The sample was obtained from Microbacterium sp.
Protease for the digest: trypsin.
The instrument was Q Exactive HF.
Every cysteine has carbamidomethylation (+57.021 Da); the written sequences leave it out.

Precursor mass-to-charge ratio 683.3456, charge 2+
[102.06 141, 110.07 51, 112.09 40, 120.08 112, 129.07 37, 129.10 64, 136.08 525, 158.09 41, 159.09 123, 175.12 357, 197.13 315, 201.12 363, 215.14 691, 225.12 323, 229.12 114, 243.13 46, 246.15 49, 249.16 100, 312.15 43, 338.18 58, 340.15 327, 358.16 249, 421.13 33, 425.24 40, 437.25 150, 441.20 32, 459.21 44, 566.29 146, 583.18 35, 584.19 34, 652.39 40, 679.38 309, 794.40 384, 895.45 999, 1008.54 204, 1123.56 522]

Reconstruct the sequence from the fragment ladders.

From precursor m/z 683.3456 and charge 2+, the neutral mass comes to 1364.677 Da.

For the y series, read from the C-terminus and start from water plus a proton (19.018):
y1 175.12: +156.10 = R
y2 338.18: +163.06 = Y
y3 437.25: +99.07 = V
y4 566.29: +129.04 = E
y5 679.38: +113.09 = L/I
y6 794.40: +115.02 = D
y7 895.45: +101.05 = T
y8 1008.54: +113.09 = L/I
y9 1123.56: +115.02 = D
Going from the last y ion to the whole peptide (MH+): 242.12 = a gap consistent with E + L/I, or K + N

b series from the N-terminal end, starting value H+ (1.007):
b2 243.13: +242.12 = a gap consistent with E + L/I, or K + N
b3 358.16: +115.03 = D

Together the steps give {242.12}DLTDLEVYR, with each open stretch written as its mass. Leu and Ile weigh the same, so both are written L.

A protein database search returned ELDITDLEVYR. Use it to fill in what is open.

- EL: calculated 242.127, observed 242.12
Total: 1364.682 Da calculated, 1364.677 Da from the precursor.

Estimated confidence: 0.99
Matched peaks: [(102.06, "a1+"), (112.09, "immonium R-NH3"), (136.08, "immonium Y"), (158.09, "y1-NH3+"), (175.12, "y1+"), (201.12, "internal LD-CO"), (215.14, "a2+"), (225.12, "b2-H2O+"), (229.12, "internal LD"), (243.13, "b2+"), (338.18, "y2+"), (340.15, "b3-H2O+"), (358.16, "b3+"), (437.25, "y3+"), (459.21, "internal TDLE"), (566.29, "y4+"), (679.38, "y5+"), (794.40, "y6+"), (895.45, "y7+"), (1008.54, "y8+"), (1123.56, "y9+")]